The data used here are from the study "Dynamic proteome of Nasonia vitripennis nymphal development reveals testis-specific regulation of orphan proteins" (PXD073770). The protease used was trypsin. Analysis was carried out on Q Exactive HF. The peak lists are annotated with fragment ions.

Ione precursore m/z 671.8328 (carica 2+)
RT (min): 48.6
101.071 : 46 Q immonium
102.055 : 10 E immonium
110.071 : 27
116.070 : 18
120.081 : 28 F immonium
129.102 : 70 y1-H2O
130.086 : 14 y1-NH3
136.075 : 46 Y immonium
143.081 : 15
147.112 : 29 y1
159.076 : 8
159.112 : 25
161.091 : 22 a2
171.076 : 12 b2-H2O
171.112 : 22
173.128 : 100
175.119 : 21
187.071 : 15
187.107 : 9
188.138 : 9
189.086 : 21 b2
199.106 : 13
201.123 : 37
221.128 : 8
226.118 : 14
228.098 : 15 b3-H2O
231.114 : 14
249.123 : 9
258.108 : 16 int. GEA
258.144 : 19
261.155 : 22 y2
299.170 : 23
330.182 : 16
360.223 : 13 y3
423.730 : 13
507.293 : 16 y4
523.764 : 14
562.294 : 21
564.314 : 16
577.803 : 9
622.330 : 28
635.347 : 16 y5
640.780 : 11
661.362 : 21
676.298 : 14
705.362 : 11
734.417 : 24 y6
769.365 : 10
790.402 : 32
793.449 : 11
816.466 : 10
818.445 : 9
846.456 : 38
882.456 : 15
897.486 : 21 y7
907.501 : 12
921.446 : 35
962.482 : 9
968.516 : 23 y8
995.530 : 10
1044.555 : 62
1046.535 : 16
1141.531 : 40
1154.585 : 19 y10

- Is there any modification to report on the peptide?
  Negative.

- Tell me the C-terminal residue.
  Residue: lysine (K).

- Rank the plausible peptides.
  STGEAYVQFVNK
How sure: 99%

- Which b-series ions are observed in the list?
  b2.

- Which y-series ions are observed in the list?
  y1, y2, y3, y4, y5, y6, y7, y8 and y10.

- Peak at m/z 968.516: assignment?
  m/z 968.516 corresponds to y8, i.e. the last 8 residues (AYVQFVNK), charge 1+.